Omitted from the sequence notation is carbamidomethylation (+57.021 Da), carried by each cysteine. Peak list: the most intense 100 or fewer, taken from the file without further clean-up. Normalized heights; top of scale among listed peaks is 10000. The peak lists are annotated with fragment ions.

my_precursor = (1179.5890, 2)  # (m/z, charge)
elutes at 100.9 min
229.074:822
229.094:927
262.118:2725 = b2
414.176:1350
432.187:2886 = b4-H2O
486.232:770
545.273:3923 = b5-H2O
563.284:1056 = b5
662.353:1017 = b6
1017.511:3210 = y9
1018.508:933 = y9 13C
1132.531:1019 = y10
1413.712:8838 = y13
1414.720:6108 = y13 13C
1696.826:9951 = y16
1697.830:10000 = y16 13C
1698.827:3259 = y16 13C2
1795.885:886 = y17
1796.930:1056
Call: NFSTIVPADPAIDGSQVQNTQR, probability 0.90
Mods: none
Chemical formula: C100H160N30O36
Monoisotopic mass: 2357.1612 Da
Error: +1.0 ppm
Matched intensity: 92%
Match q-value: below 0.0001
Protein: Acetyl-CoA carboxylase (pod-2, H2L0M0)
Taxon: Caenorhabditis elegans
Precursor neutral mass: 2357.163 Da
Stretches of unproven order: N1-F2, S3-I5, P7-D9, P10-I12, G14-R22

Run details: The biological material was derived from Caenorhabditis elegans. The study asks how C. elegans encodes a learned salt concentration, and seeks neuronal targets of the kinase PKC-1. Neuron-specific proteins were biotinylated by pan-neuronal TurboID and enriched with streptavidin. Total and phosphopeptide profiles were then compared between pkc-1 loss-of-function mutants and worms expressing gain-of-function pkc-1 pan-neuronally, in triplicate. Recorded for this sample: material: whole animals, neuronal proteins labelled by TurboID; genotype: pan-neuronal pkc-1(A160E) gain of function; pan-neuronal TurboID; time: young adult; extract: streptavidin-enriched proteins, total peptides. The digesting enzyme was trypsin. Which instrument and fragmentation? Q Exactive HF and HCD.